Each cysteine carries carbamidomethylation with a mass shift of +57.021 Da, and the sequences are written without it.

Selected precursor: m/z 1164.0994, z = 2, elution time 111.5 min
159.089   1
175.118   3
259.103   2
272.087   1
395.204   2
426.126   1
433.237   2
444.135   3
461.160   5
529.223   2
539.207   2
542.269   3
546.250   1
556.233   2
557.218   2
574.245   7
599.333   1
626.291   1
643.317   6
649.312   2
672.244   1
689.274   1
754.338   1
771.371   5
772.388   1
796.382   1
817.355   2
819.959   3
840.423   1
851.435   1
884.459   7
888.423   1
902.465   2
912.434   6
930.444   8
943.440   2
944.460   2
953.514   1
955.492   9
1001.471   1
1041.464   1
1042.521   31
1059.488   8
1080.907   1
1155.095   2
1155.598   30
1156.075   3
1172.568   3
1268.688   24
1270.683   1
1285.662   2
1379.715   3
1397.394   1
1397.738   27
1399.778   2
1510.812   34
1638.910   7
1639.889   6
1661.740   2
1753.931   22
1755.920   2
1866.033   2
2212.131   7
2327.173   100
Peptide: DSSGNIDKLELLSALQTFGYR [very high]
Modified residues: none; Calculated monoisotopic mass: 2326.1805 Da; Precursor error: +1.6 ppm; Intensity explained: 89%; Bond coverage: 16 of 20
Ion assignments:
159.089   1 "unassigned"
175.118   3 "y1"
259.103   2 "internal-SGN"
272.087   1 "b3-H2O"
395.204   2 "y3"
426.126   1 "unassigned"
433.237   2 "unassigned"
444.135   3 "b5-NH3"
461.160   5 "b5"
529.223   2 "unassigned"
539.207   2 "unassigned"
542.269   3 "y4"
546.250   1 "a6"
556.233   2 "b6-H2O"
557.218   2 "b6-NH3"
574.245   7 "b6"
599.333   1 "unassigned"
626.291   1 "y5-NH3"
643.317   6 "y5"
649.312   2 "unassigned"
672.244   1 "b7-NH3"
689.274   1 "b7"
754.338   1 "y6-NH3"
771.371   5 "y6"
772.388   1 "unassigned"
796.382   1 "unassigned"
817.355   2 "b8"
819.959   3 "y14++"
840.423   1 "unassigned"
851.435   1 "unassigned"
884.459   7 "y7"
888.423   1 "unassigned"
902.465   2 "unassigned"
912.434   6 "b9-H2O"
930.444   8 "b9"
943.440   2 "unassigned"
944.460   2 "unassigned"
953.514   1 "unassigned"
955.492   9 "y8"
1001.471   1 "unassigned"
1041.464   1 "b10-H2O"
1042.521   31 "y9"
1059.488   8 "b10"
1080.907   1 "unassigned"
1155.095   2 "p-H2O++"
1155.598   30 "y10"
1156.075   3 "unassigned"
1172.568   3 "b11"
1268.688   24 "y11"
1270.683   1 "unassigned"
1285.662   2 "b12"
1379.715   3 "y12-H2O"
1397.394   1 "unassigned"
1397.738   27 "y12"
1399.778   2 "unassigned"
1510.812   34 "y13"
1638.910   7 "y14"
1639.889   6 "unassigned"
1661.740   2 "unassigned"
1753.931   22 "y15"
1755.920   2 "unassigned"
1866.033   2 "unassigned"
2212.131   7 "y20"
2327.173   100 "p"

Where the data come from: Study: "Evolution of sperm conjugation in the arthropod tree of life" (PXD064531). The protein sample was treated with trypsin for digestion. Instrument for these spectra: Orbitrap Fusion Lumos.